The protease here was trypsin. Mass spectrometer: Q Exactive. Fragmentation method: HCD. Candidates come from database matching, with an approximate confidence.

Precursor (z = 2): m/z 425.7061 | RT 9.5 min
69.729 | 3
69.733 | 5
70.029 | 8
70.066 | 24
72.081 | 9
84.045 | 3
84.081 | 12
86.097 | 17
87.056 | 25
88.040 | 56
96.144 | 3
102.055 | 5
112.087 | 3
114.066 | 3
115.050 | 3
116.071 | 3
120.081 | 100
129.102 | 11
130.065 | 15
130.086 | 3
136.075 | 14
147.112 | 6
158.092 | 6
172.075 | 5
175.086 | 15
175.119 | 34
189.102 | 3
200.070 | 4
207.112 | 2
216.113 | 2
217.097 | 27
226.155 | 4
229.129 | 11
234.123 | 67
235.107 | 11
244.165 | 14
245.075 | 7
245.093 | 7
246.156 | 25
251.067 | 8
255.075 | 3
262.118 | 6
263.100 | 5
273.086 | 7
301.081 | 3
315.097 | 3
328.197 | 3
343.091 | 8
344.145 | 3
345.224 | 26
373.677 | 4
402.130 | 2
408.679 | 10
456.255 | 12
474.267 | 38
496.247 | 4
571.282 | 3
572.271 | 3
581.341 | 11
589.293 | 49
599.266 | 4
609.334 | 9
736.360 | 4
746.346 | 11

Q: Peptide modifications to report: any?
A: No, there is none to report.

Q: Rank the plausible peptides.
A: NFDEVAR
Confidence: 99%

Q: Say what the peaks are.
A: 72.08 (imm(V)), 84.05 (imm(E-18)), 87.06 (a1), 88.04 (imm(D)), 102.06 (imm(E)), 112.09 (imm(R-17)), 120.08 (imm(F)), 158.09 (y1-17), 175.12 (y1), 229.13 (y2-17), 234.12 (a2), 235.11 (internal FD-28), 245.08 (internal DE), 245.09 (b2-17), 246.16 (y2), 262.12 (b2), 263.10 (internal FD), 328.20 (y3-17), 344.15 (internal DEV), 345.22 (y3), 456.26 (y4-18), 474.27 (y4), 571.28 (y5-18), 572.27 (y5-17), 589.29 (y5), 736.36 (y6)

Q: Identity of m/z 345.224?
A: The peak at m/z 345.224 is the ion y3, which here means the last 3 residues (VAR), charge 1+.

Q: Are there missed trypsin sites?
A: No.

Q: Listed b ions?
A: b2.